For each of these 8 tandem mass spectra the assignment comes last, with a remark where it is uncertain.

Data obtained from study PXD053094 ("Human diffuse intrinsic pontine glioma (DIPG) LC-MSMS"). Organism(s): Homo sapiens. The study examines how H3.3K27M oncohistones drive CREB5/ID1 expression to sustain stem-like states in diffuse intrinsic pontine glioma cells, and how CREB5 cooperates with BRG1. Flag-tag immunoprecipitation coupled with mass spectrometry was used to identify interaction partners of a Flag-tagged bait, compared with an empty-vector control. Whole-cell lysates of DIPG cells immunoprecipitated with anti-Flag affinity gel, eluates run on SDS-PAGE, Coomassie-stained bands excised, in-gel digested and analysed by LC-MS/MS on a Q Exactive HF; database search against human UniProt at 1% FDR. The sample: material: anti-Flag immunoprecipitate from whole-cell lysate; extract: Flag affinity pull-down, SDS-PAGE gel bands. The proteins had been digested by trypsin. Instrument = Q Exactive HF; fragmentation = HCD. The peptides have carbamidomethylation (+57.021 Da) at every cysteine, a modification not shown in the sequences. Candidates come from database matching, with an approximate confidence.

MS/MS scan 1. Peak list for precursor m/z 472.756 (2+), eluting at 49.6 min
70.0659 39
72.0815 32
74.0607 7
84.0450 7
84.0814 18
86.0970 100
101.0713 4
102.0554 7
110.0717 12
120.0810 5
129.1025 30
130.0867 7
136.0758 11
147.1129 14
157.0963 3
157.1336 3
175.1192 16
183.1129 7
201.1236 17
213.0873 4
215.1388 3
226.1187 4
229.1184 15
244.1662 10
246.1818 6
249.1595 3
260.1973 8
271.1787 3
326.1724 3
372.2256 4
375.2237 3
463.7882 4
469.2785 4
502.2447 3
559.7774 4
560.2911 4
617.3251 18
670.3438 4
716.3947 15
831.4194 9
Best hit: LDVGNAEVK 0.95
Modifications: none; Monoisotopic mass: 943.4975 Da; Explained intensity: 64%; Source protein: B-cell receptor-associated protein 31 (BCAP31, P51572); Measured neutral mass: 943.497 Da
Ions assigned:
- 147.11: y1
- 246.18: y2
- 375.22: y3
- 617.33: y6
- 716.39: y7
- 831.42: y8
- 229.12: b2
- 129.10: y1-18
- 130.09: y1-17
- 201.12: a2
- 157.10: int VG
- 72.08: Imm-V
- 84.05: Imm-E-18
- 84.08: Imm-K-17
- 86.10: Imm-L/I
- 102.06: Imm-E

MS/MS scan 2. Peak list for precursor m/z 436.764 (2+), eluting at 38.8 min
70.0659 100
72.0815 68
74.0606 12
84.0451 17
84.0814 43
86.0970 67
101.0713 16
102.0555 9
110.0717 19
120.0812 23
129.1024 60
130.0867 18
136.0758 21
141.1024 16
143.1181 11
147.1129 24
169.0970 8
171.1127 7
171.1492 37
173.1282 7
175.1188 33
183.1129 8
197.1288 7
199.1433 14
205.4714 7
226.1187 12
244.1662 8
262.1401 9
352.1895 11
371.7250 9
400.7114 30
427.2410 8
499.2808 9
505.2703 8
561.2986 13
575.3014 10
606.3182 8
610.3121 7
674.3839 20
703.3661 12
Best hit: VVLTQANK 0.60
Measured neutral mass: 871.513 Da
Ions assigned:
- 147.11: y1
- 561.30: y5
- 674.38: y6
- 199.14: b2
- 129.10: y1-18
- 130.09: y1-17
- 171.15: a2
- 72.08: Imm-V
- 74.06: Imm-T
- 84.05: Imm-Q-17
- 84.08: Imm-K-17
- 86.10: Imm-L/I
- 101.07: Imm-Q

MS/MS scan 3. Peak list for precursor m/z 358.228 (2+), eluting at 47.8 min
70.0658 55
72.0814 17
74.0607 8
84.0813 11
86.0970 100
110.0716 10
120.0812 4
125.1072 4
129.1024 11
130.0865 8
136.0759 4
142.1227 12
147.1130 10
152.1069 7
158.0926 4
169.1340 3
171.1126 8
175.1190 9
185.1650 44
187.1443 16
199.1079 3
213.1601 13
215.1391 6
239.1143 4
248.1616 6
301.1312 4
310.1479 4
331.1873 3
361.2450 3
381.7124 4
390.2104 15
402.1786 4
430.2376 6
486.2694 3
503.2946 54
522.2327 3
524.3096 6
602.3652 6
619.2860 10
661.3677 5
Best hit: LVLGSAR 0.75
Measured neutral mass: 714.441 Da
Ions assigned:
- 175.12: y1
- 390.21: y4
- 503.29: y5
- 602.37: y6
- 213.16: b2
- 158.09: y1-17
- 486.27: y5-17
- 185.17: a2
- 171.11: int LG
- 72.08: Imm-V
- 86.10: Imm-L/I

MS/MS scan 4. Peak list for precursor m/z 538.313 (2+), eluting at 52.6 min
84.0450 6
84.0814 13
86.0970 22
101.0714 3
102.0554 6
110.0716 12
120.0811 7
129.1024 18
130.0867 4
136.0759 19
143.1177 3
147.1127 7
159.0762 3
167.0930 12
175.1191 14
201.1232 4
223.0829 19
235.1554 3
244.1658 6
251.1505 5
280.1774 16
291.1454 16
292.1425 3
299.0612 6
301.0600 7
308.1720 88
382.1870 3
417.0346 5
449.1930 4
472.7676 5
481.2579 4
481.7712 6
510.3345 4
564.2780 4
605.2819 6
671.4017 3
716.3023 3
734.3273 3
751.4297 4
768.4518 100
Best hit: unknown
Measured neutral mass: 1074.611 Da

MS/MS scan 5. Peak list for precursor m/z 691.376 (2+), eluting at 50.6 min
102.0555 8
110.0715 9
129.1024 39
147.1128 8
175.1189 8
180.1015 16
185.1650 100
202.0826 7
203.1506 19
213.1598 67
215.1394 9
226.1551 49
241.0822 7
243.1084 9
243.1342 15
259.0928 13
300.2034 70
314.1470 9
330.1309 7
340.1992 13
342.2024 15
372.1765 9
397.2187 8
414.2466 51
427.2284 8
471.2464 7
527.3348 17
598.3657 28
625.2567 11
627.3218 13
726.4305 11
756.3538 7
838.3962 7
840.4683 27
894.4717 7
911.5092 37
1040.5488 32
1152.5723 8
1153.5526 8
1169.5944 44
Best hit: VLEEKFDAFRK 0.70
Measured neutral mass: 1380.737 Da
Ions assigned:
- 147.11: y1
- 911.51: y7
- 1040.55: y8
- 1169.59: y9
- 213.16: b2
- 342.20: b3
- 471.25: b4
- 129.10: y1-18
- 1152.57: y9-17
- 185.17: a2
- 372.18: int LEE
- 102.06: Imm-E

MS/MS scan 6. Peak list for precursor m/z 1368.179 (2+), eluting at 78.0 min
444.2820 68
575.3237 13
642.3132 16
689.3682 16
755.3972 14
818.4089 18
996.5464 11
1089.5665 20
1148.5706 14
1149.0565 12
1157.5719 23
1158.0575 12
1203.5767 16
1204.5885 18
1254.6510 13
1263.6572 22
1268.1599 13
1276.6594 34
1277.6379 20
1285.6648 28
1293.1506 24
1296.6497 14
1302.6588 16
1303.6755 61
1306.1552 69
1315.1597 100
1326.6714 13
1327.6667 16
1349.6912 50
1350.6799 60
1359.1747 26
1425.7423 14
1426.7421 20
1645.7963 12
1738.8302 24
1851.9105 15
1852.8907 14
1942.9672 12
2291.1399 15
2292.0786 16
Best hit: no reliable match
Measured neutral mass: 2734.343 Da

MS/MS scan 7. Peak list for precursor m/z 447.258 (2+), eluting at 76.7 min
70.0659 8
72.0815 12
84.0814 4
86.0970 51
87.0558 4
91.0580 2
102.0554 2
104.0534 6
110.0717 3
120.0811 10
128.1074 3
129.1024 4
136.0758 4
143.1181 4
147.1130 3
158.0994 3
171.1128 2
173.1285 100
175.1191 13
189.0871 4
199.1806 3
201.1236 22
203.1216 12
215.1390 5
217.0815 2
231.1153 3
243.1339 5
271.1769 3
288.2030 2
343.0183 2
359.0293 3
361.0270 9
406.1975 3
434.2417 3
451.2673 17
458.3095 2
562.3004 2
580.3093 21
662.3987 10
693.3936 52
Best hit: SILEYLR 0.90
Modifications: none; Monoisotopic mass: 892.5018 Da; Explained intensity: 72%; Source protein: Leucine-rich repeat-containing protein 47 (LRRC47, Q8N1G4); Measured neutral mass: 892.501 Da
Ions assigned:
- 175.12: y1
- 288.20: y2
- 451.27: y3
- 580.31: y4
- 693.39: y5
- 201.12: b2
- 271.18: y2-17
- 434.24: y3-17
- 562.30: y4-18
- 173.13: a2
- 215.14: int LE-28
- 243.13: int LE
- 406.20: int LEY
- 86.10: Imm-L/I
- 102.06: Imm-E
- 136.08: Imm-Y

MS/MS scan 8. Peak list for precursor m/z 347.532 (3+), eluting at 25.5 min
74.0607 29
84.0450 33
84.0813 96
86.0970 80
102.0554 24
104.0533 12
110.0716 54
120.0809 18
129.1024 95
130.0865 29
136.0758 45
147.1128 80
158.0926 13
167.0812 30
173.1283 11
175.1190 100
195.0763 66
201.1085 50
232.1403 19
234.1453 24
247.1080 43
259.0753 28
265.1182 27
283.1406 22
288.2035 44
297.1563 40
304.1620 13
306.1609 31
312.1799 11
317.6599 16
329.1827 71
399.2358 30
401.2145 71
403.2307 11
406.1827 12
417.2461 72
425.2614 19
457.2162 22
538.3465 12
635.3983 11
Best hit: unassigned
Measured neutral mass: 1039.574 Da